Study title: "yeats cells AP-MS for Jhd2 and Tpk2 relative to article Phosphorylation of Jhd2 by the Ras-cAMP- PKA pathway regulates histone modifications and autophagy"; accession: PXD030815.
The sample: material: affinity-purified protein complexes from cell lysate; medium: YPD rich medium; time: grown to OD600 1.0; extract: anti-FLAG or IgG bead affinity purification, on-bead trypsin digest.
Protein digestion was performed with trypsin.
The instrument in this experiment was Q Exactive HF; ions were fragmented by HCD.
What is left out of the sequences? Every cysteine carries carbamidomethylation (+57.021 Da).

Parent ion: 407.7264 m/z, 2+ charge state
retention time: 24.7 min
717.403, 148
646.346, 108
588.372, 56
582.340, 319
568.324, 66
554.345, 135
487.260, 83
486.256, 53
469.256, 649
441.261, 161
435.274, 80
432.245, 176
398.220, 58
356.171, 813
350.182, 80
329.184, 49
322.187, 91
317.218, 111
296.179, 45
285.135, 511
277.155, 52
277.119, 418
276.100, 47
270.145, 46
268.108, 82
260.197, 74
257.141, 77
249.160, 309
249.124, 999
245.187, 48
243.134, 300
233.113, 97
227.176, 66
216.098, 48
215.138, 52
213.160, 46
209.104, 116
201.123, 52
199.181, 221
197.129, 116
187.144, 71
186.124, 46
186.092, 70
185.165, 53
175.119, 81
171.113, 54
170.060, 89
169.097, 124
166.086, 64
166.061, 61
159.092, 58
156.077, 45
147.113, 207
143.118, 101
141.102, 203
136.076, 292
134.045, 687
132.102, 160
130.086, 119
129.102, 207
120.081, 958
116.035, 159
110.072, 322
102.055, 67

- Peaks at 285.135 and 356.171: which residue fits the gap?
  The two peaks differ by 71.036; this matches alanine (A), residue mass 71.037.

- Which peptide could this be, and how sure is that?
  {"FHAILVD": "95%"}

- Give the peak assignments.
  110.072 (imm H) | 116.035 (y1-H2O) | 120.081 (imm F) | 134.045 (y1) | 185.165 (int(LV-CO)) | 199.181 (int(IL-CO)) | 209.104 (int(HA)) | 213.160 (int(LV)) | 227.176 (int(IL)) | 233.113 (y2) | 257.141 (a2) | 285.135 (b2) | 322.187 (int(HAI)) | 356.171 (b3) | 435.274 (int(HAIL)) | 441.261 (a4) | 469.256 (b4) | 554.345 (a5) | 582.340 (b5)

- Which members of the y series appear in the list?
  y1 and y2.

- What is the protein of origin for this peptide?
  GMP synthase [glutamine-hydrolyzing] (GUA1, P38625), residues 251 to 257.

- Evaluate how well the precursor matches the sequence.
  Theoretical m/z 407.7265; mass error -0.3 ppm.